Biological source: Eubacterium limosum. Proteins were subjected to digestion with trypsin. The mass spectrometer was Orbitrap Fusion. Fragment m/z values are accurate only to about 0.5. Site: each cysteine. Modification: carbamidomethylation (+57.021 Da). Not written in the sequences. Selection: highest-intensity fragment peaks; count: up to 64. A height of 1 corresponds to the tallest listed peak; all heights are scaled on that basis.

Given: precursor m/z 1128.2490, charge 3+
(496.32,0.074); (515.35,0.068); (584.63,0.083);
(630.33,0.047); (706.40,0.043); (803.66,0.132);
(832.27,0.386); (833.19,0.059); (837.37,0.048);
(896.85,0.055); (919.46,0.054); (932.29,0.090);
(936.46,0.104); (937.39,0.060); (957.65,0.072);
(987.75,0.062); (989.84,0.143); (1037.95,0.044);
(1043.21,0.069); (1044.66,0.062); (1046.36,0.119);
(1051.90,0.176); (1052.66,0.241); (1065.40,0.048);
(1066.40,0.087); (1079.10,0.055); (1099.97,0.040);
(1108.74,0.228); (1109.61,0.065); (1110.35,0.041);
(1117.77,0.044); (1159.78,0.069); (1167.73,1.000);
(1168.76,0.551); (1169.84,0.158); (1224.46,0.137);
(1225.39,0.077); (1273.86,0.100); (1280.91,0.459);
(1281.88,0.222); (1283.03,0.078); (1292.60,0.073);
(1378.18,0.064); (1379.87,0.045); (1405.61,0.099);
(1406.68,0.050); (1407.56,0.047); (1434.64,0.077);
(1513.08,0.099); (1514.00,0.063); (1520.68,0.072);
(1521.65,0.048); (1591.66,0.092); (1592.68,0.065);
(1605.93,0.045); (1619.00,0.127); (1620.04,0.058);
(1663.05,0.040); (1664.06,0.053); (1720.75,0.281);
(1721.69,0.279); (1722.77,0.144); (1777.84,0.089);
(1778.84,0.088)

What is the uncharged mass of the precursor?
Take the m/z, subtract 1.00728, multiply what remains by 3, and you get 3381.725 Da.

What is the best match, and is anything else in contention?
DFAENEMVENLLDAEGPEVLPITLIDGVLVK
Reliability: 99%

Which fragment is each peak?
y5 at 515.35; y11²⁺ at 584.63; y6 at 630.33; b6 at 706.40; y15²⁺ at 803.66; y16²⁺ at 832.27; b7 at 837.37; b8-NH3 at 919.46; y18²⁺ at 932.29; b8 at 936.46; b8 13C at 937.39; y9 at 957.65; y19²⁺ at 989.84; y20²⁺ at 1046.36; b19²⁺ at 1051.90; y10-H2O at 1052.66; b9 at 1065.40; b20²⁺ at 1108.74; y22²⁺ at 1159.78; y11 at 1167.73; y11 13C at 1168.76; y23²⁺ at 1224.46; y24²⁺ at 1273.86; y12 at 1280.91; y12 13C at 1281.88; b11 at 1292.60; y13 at 1379.87; b12 at 1405.61; b12 13C at 1406.68; b26²⁺ at 1434.64; b28²⁺ at 1513.08; b13 at 1520.68; b13 13C at 1521.65; b14 at 1591.66; b14 13C at 1592.68; y15 at 1605.93; b30²⁺ at 1619.00; y16 at 1663.05; b15 at 1720.75; b15 13C at 1721.69; b16 at 1777.84; b16 13C at 1778.84

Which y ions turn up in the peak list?
y5, y6, y9, y11, y12, y13, y15, y16, y18, y19, y20, y22, y23 and y24.

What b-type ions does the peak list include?
b6, b7, b8, b9, b11, b12, b13, b14, b15, b16, b19, b20, b26, b28 and b30.

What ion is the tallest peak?
The m/z 1167.73 peak is y11, meaning the last 11 residues (PITLIDGVLVK), charge 1+.